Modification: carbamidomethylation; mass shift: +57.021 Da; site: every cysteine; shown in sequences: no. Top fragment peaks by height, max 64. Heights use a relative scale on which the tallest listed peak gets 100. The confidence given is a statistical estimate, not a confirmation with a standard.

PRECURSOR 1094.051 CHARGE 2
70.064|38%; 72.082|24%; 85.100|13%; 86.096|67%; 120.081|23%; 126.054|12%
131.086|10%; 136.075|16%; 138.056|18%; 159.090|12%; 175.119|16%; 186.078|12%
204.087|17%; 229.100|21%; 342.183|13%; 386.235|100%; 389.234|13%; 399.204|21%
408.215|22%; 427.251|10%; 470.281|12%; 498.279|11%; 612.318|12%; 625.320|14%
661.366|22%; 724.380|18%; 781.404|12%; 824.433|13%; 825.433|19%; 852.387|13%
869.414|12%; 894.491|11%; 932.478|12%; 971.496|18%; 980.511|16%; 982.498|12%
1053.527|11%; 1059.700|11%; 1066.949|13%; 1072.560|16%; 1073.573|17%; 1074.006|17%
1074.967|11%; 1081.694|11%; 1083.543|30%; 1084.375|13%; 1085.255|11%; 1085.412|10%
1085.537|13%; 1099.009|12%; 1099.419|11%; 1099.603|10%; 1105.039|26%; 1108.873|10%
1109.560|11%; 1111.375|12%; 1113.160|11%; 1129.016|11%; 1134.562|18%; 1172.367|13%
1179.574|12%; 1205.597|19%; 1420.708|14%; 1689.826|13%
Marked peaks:
mz,ion
86.096,Imm-L/I
70.064,Imm-P
72.082,Imm-V
120.081,Imm-F
661.366,y5
229.100,b2
399.204,b4
1205.597,y9
1134.562,y8
971.496,y7
175.119,y1
136.075,Imm-Y
852.387,b8-NH3
1689.826,y13
1085.537,p-NH3++
824.433,y6
342.183,b3
612.318,b6
869.414,b8
470.281,a5
982.498,b9
498.279,b5
1053.527,b10
Top candidate: PMIGVNQELAYFYPELFR
Chance of being right: 99%
PTMs: none
Formula: C104H151N23O27S
Bonds covered: 12 of 17
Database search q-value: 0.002
Species: Bos taurus
Observed mass: 2186.087 Da
Cleavage: one end was not made by the enzyme
Order not fixed by the main ion series: P1-M2, Q7-E8, P14-F17

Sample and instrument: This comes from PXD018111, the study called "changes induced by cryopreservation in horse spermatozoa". The sample comes from Equus caballus. Experimental condition: material: spermatozoa; method: UHPLC-Q-TOF MS/MS, positive mode. Proteolysis: trypsin. The spectra were recorded with CID fragmentation.